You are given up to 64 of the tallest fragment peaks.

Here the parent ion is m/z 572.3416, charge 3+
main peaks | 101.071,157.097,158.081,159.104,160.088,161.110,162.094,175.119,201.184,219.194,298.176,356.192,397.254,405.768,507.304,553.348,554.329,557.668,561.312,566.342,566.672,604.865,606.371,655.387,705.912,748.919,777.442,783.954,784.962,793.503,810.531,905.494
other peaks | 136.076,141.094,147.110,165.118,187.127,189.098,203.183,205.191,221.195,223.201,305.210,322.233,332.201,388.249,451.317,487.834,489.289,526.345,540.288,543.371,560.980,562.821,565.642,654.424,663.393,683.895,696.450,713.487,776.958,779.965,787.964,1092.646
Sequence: (itraq8)-TTVGGGQPGIVLRR
Confidence in the match: near certain
Mods: an iTRAQ 8-plex tag on the N-terminus
Error: -7.4 ppm
Matched intensity: 44%
Cleavages seen: 9 of 13
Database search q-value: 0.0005
From protein: Plastid lipid-associated protein/fibrillin conserved domain-containing protein (PHATRDRAFT_33731, B7FTP9)
Protein positions: 208-221
Species: Phaeodactylum tricornutum
Neutral mass: 1714.003 Da
Explained peaks: 175.12 [y1], 543.37 [y4], 713.49 [y6], 810.53 [y7], 405.77 [y7++], 604.87 [y12++], 655.39 [y13++], 507.30 [b2], 606.37 [b3], 663.39 [b4], 777.44 [b6], 905.49 [b7], 526.35 [y4-NH3], 696.45 [y6-NH3], 793.50 [y7-NH3], 397.25 [y7-NH3++], 1092.65 [y11-NH3], 489.29 [b2-H2O], 566.34 [precursor-H2O+++], 566.67 [precursor-NH3+++], 157.10 [VG internal], 101.07 [immonium Q], 305.21 [intact tag]

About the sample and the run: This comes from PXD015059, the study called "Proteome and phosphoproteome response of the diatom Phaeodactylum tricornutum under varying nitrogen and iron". Species: Phaeodactylum tricornutum. Protein cleavage by trypsin. These spectra were measured on LTQ Orbitrap Velos.